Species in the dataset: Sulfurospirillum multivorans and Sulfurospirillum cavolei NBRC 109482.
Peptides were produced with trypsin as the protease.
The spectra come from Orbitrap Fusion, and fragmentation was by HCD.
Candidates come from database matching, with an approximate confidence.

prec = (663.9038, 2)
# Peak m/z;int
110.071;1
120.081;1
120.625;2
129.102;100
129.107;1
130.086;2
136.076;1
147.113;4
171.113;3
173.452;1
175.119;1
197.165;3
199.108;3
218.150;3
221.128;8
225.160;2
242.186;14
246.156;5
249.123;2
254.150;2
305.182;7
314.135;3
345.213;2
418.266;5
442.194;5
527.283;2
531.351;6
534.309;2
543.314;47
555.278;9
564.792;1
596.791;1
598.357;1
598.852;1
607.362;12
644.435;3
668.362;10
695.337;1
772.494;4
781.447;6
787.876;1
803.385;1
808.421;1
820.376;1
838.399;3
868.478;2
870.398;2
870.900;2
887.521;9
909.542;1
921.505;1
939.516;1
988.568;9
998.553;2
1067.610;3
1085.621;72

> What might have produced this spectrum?
- IKPTDQIIISAK, 0.99

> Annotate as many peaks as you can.
147.11: y1 +K, 218.15: y2 +A, 305.18: y3 +S, 418.27: y4 +I, 531.35: y5 +I, 644.44: y6 +I, 772.49: y7 +Q, 887.52: y8 +D, 988.57: y9 +T, 1085.62: y10 +P, 543.31: y10^2, 607.36: y11^2 +K, 242.19: b2 +IK, 909.54: b8, 129.10: y1-H2O, 130.09: y1-NH3, 1067.61: y10-H2O, 534.31: y10-H2O^2, 598.36: y11-H2O^2, 598.85: y11-NH3^2, 225.16: b2-NH3, 171.11: internal PT-CO, 199.11: internal PT, 314.14: internal PTD, 442.19: internal PTDQ, 555.28: internal PTDQI, 668.36: internal PTDQII

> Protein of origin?
Ribonuclease J (rnj, A0AA86DYG5, Sulfurospirillum multivorans), residues 393 to 404.

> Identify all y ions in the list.
y1, y2, y3, y4, y5, y6, y7, y8, y9, y10 and y11.